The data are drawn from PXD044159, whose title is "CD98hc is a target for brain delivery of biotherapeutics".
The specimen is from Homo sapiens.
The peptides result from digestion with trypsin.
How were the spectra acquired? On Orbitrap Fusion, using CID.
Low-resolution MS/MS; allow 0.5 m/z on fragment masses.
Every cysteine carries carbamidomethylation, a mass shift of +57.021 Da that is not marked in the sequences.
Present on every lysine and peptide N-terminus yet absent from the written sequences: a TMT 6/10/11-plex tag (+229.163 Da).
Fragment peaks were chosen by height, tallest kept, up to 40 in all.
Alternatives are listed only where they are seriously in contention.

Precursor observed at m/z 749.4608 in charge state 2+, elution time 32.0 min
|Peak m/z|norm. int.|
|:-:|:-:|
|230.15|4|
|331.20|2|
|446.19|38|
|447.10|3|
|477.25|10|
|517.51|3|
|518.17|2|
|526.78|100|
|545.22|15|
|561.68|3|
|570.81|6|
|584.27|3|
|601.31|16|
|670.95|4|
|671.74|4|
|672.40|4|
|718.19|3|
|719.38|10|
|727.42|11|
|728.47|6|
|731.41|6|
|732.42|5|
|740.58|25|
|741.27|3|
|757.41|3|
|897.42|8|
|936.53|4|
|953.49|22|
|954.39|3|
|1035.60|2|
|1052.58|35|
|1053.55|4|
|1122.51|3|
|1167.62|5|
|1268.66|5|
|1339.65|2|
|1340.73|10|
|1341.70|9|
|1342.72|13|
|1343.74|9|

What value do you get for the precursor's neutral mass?
It is 1496.907 Da, since (m/z − 1.00728) × 2 gives that value.

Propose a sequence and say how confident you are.
TDVPVRPQK
Confidence: 99%
Other possibilities: -

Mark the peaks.
331.20 -> b1, 446.19 -> b2, 447.10 -> b2 isotope, 477.25 -> y6^2, 526.78 -> y7^2, 545.22 -> b3, 601.31 -> y3, 740.58 -> parent-H2O^2, 741.27 -> b5, 757.41 -> y4, 897.42 -> b6, 936.53 -> y6-NH3, 953.49 -> y6, 954.39 -> y6 isotope, 1035.60 -> y7-NH3, 1052.58 -> y7, 1053.55 -> y7 isotope, 1122.51 -> b8, 1167.62 -> y8

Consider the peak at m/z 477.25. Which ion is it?
Assignment for m/z 477.25: y6^2, i.e. the last 6 residues (PVRPQK), charge 2+.

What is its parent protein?
Inter-alpha-trypsin inhibitor heavy chain H5 (ITIH5, Q86UX2), residues 543 to 551.